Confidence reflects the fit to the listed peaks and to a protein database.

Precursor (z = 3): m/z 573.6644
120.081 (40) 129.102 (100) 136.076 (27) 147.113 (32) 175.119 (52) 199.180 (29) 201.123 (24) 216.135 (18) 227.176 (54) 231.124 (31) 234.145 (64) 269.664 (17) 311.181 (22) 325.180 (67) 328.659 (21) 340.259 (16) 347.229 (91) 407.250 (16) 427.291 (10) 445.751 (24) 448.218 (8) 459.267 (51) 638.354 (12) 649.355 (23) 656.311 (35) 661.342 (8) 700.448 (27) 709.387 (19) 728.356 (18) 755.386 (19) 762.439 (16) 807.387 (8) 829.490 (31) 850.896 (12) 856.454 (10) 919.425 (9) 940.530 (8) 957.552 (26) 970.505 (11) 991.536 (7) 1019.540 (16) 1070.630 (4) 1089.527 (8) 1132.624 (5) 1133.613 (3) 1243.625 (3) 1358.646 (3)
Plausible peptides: {"RLHNQLQELKGNIR": "firm"}
Modified residues: none; Elemental formula: C73H127N27O21; Calculated monoisotopic mass: 1717.9700 Da; Precursor error: +0.8 ppm; Precursor neutral mass: 1717.971 Da
Ions assigned:
175.119 → y1
459.267 → y4
700.448 → y6
829.490 → y7
957.552 → y8
1070.630 → y9
407.250 → b3
649.355 → b5
325.180 → b5(2+)
762.439 → b6
445.751 → b7(2+)
1019.540 → b8
1132.624 → b9
940.530 → y8-NH3

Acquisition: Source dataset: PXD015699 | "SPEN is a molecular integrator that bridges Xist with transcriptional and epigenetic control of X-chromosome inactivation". Organism(s): Mus musculus. The sample: material: nuclear extract; extract: GFP-trap immunoprecipitate. The proteins had been digested by trypsin. Spectra were acquired by HCD fragmentation; the instrument was Q Exactive HF-X.